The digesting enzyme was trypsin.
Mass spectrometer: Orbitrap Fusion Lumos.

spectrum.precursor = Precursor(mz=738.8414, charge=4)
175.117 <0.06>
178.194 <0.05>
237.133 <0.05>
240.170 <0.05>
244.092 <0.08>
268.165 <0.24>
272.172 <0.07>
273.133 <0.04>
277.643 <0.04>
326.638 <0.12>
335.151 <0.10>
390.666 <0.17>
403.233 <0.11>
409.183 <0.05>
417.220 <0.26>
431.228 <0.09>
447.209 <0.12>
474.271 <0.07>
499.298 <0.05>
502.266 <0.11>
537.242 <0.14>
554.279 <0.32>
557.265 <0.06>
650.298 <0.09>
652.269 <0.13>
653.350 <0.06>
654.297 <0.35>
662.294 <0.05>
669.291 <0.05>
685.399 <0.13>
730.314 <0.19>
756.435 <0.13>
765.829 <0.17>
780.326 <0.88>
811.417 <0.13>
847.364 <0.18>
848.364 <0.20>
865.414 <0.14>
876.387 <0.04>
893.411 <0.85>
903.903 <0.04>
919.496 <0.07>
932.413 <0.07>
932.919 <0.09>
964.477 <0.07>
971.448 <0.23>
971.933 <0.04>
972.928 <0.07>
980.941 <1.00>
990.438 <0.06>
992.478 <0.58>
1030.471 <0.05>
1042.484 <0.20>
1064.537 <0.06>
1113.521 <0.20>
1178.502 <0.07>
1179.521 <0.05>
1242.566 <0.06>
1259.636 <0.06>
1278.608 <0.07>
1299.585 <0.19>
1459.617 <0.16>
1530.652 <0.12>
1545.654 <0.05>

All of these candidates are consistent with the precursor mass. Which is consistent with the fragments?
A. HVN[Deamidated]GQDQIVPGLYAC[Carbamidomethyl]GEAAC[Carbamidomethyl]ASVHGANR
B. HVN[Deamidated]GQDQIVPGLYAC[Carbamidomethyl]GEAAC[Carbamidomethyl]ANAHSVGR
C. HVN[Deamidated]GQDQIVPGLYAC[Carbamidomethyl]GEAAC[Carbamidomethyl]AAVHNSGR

A = HVN[Deamidated]GQDQIVPGLYAC[Carbamidomethyl]GEAAC[Carbamidomethyl]ASVHGANR. The number of matched b and y ions is 34 for A, 30 for B and 30 for C.

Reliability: 0.95
Peak assignments: 175.12 (y(1)), 237.13 (b(2)), 244.09 (internal-QD), 268.17 (internal-PGL), 277.64 (y(5)(2+)), 326.64 (b(6)(2+)), 390.67 (b(7)(2+)), 409.18 (b(4)), 417.22 (y(4)), 431.23 (internal-PGLY), 447.21 (b(8)(2+)), 502.27 (internal-PGLYA), 537.24 (b(5)), 554.28 (y(5)), 557.27 (y(11)(2+)), 650.30 (y(13)(2+)), 652.27 (b(6)), 653.35 (y(6)), 654.30 (y(19)(3+)), 662.29 (internal-PGLYAC[Carbamidomethyl]), 730.31 (y(14)(2+)), 765.83 (y(15)(2+)), 780.33 (b(7)), 811.42 (y(8)), 847.36 (y(16)(2+)), 865.41 (a(8)), 876.39 (b(8)-NH3), 893.41 (b(8)), 903.90 (y(17)(2+)), 932.41 (y(18)(2+)), 932.92 (y(18)(2+) M+1), 971.45 (y(9)), 971.93 (y(19)-H2O(2+)), 980.94 (y(19)(2+)), 992.48 (b(9)), 1030.47 (y(20)(2+)), 1042.48 (y(10)), 1113.52 (y(11)), 1242.57 (y(12)), 1259.64 (b(12)), 1299.59 (y(13)), 1459.62 (y(14)), 1530.65 (y(15))